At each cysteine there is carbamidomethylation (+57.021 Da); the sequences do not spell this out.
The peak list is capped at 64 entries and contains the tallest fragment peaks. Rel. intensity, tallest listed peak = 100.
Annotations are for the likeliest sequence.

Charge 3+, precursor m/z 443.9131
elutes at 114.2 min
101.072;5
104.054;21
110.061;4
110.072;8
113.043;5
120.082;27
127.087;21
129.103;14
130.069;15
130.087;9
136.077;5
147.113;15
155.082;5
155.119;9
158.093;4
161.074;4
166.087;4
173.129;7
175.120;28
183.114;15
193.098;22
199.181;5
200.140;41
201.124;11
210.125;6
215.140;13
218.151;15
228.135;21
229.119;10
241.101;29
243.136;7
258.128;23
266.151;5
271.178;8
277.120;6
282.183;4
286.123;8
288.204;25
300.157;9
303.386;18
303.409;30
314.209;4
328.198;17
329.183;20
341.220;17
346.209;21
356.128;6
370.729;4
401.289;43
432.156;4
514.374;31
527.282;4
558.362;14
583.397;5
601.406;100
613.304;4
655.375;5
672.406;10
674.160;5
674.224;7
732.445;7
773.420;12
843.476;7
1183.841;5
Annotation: 147.113 y1, 218.151 y2, 346.209 y3, 558.362 y5, 672.406 y6, 228.135 b2, 341.220 b3, 527.282 b5, 129.103 y1-H2O, 130.087 y1-NH3, 201.124 y2-NH3, 328.198 y3-H2O, 329.183 y3-NH3, 655.375 y6-NH3, 210.125 b2-H2O, 200.140 a2, 300.157 LEG internal, 432.156 EGMN internal, 101.072 Q immonium, 104.054 M immonium
Proposed sequence: NLLEGMNLVQAK
Assignment confidence: 0.99
Elemental formula: C57H100N16O18S
Theoretical neutral mass: 1328.7122 Da
Explained intensity: 31%
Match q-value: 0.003
Protein: GM03767p (mRpL12, Q9VSR5)
Organism: Drosophila melanogaster
Residues whose order the peaks leave open: N1-L2, E4-G5, L8-V9

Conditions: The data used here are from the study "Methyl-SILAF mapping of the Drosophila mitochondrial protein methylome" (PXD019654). The material is from Drosophila melanogaster. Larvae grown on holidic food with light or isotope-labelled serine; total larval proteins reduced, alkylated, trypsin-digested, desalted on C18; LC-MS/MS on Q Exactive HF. Digestion enzyme: trypsin. For these spectra the fragmentation method was HCD.